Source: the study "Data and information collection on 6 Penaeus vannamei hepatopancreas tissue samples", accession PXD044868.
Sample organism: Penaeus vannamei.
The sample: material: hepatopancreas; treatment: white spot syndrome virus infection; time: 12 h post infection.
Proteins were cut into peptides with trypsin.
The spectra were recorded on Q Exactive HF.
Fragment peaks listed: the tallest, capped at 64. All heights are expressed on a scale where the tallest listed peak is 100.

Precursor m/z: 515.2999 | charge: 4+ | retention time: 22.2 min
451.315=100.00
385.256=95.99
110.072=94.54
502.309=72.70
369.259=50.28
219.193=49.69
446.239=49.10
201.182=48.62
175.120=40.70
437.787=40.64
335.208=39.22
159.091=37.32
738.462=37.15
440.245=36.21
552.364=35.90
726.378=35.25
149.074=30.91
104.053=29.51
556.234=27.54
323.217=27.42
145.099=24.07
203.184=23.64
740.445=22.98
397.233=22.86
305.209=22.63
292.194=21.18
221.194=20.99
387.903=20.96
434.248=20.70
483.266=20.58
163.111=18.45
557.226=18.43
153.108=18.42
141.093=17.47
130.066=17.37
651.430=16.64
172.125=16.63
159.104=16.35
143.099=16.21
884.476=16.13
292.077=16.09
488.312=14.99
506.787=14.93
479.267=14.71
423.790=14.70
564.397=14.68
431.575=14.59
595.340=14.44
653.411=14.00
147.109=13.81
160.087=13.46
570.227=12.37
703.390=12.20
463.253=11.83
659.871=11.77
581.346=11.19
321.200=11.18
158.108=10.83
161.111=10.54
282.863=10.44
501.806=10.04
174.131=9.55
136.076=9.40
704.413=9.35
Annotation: y1 451.315, imm(H) 110.072, b3^2 502.309, b1^2 369.259, b2^2 437.787, b3^3 335.208, imm(W) 159.091, b5^3 440.245, y2 552.364, y4 740.445, b4^3 397.233, intact tag 305.209, b2^3 292.194, b4^2 595.340, y3 653.411, b6^2 703.390, b5^2 659.871
Sequences that fit: {"[iTRAQ8plex]-K[iTRAQ8plex]HEWESTTK[iTRAQ8plex]": "99%"}
PTMs: an iTRAQ 8-plex tag on the N-terminus, an iTRAQ 8-plex tag on K1 and an iTRAQ 8-plex tag on K9
Calculated monoisotopic mass: 2057.1674 Da
Intensity explained: 39%
Cleavages seen: 8 of 8
Observed mass: 2057.170 Da
Residues whose order the peaks leave open: none